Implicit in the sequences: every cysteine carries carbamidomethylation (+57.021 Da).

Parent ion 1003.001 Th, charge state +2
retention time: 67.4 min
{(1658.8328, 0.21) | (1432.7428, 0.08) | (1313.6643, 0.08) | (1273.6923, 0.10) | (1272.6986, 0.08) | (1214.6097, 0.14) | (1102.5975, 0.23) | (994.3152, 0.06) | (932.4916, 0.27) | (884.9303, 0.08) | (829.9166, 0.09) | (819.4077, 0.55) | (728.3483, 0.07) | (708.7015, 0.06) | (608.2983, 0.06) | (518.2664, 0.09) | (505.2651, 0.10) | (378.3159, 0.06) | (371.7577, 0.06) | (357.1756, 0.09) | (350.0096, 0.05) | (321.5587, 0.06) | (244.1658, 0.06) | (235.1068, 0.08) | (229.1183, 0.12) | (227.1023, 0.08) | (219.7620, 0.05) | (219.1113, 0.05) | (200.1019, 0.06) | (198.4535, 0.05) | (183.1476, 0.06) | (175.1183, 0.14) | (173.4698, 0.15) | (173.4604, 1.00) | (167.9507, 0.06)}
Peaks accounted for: 175.1183: y1, 518.2664: y5, 819.4077: y8, 932.4916: y9, 1102.5975: y11, 1272.6986: y13, 1432.7428: y14, 1658.8328: y16, 829.9166: y16^2+, 219.1113: b2, 200.1019: internal-AQ, 227.1023: internal-PE, 1273.6923: y13 isotope
Possible identities:
1. FAQPECGLGIIPGFGGTQR (confidence 99%)
Modified residues: only the fixed ones; Elemental formula: C89H137N25O26S; Monoisotopic mass: 2003.9887 Da; Backbone bonds with an ion: 9 of 18; Neutral mass: 2003.987 Da; Specificity: one end was not made by the enzyme; Residues the ladder does not order: F1-A2, P4-E5, G7-L8, G9-I10, P12-F14, G15-Q18

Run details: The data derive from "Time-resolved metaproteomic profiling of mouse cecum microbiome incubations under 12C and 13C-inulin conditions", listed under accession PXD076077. Digestion enzyme: trypsin. MS/MS on Orbitrap Fusion, fragmentation by HCD.